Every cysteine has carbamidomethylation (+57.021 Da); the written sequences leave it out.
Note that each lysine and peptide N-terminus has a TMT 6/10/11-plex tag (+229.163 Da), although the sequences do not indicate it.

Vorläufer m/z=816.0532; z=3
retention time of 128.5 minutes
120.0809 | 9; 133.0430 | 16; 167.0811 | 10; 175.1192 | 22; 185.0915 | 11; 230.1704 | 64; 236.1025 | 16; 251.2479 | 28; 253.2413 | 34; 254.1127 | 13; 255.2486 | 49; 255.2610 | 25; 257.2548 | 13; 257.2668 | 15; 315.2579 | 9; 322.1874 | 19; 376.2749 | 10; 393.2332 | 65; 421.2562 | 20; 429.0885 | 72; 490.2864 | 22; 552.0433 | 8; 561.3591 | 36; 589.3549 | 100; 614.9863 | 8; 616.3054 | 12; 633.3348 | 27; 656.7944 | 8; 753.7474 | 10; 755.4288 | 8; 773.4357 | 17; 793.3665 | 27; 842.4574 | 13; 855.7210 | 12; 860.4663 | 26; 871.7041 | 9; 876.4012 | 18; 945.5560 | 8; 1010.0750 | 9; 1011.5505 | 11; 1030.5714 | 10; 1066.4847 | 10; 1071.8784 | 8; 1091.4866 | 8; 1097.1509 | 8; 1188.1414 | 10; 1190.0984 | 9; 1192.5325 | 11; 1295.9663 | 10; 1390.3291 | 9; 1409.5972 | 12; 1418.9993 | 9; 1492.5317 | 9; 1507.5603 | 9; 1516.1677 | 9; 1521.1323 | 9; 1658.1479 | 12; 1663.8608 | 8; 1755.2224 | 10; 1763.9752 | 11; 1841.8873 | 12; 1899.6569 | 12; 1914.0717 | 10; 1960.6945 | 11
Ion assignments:
175.1192: y1 +R
322.1874: y2 +F
421.2562: y3 +V
633.3348: y5 +PD
793.3665: y6 +C
393.2332: b1 +Y
490.2864: b2 +P
589.3549: b3 +V
773.4357: b5 +PS
860.4663: b6 +S
1030.5714: b8 +LG
616.3054: y5-NH3
876.4012: y7-CH4SO
1091.4866: y9-CH4SO
1409.5972: y12-CH4SO
755.4288: b5-H2O
842.4574: b6-H2O
561.3591: a3
120.0809: imm(F)
133.0430: imm(C(cam))
230.1704: whole tag
Sequences that fit:
1) YPVPSSLGCTNTM[Oxidation]CPDVFR - 99%
Formula: C102[13C]4H165N26[15N]O33S3
Precursor error: +2.0 ppm
Explained intensity: 48%
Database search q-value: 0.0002
Precursor neutral mass: 2445.138 Da
Order not shown by the fragments: P4-S5, L7-G8, C9-M13, P15-D16

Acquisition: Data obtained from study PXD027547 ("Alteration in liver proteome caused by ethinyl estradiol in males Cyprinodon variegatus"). This one is from Cyprinodon variegatus. Recorded for this sample: run type: fraction series; material: liver; sex: male; TMT mix: 5 ethinyl estradiol 100 ng/L pools and 5 solvent control (DMSO) pools; time: 7 days exposure. The protease here was trypsin. These spectra were measured on LTQ Orbitrap Elite.